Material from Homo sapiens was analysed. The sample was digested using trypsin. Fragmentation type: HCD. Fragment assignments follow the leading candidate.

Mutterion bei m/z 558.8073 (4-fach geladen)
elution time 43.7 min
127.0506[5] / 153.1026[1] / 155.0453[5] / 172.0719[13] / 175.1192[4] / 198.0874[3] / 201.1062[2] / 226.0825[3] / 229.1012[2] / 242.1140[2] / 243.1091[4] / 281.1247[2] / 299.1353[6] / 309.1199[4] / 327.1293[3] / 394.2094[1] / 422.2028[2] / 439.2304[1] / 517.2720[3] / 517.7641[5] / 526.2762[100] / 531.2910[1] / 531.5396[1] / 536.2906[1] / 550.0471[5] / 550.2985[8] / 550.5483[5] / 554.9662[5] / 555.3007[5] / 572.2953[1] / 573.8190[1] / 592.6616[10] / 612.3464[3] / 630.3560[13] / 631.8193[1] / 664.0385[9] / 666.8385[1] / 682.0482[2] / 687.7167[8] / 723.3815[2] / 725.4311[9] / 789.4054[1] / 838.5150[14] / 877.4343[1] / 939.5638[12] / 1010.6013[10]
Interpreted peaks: 175.1192 is y1; 572.2953 is y4; 526.2762 is y8^2; 517.2720 is y12^3; 554.9662 is y13^3; 592.6616 is y14^3; 630.3560 is y15^3; 664.0385 is y16^3; 687.7167 is y17^3; 172.0719 is b2; 243.1091 is b3; 517.7641 is y8-NH3^2; 155.0453 is b2-NH3; 226.0825 is b3-NH3; 327.1293 is b4-NH3; 439.2304 is b5-H2O; 555.3007 is y13^3 13C
Candidate: GNATLLLNLRDPPREHPYR
Conf.: 99%
Modifications: none | Elemental formula: C98H158N32O28 | Precursor mass error: +3.5 ppm | Share of listed intensity explained: 64% | Protein match: Glycerophosphodiester phosphodiesterase domain-containing protein 5 (GDPD5, Q8WTR4) | Location: 351-369 | Order taken from the database: G1-N2, N8-D11, P12-E15, H16-Y18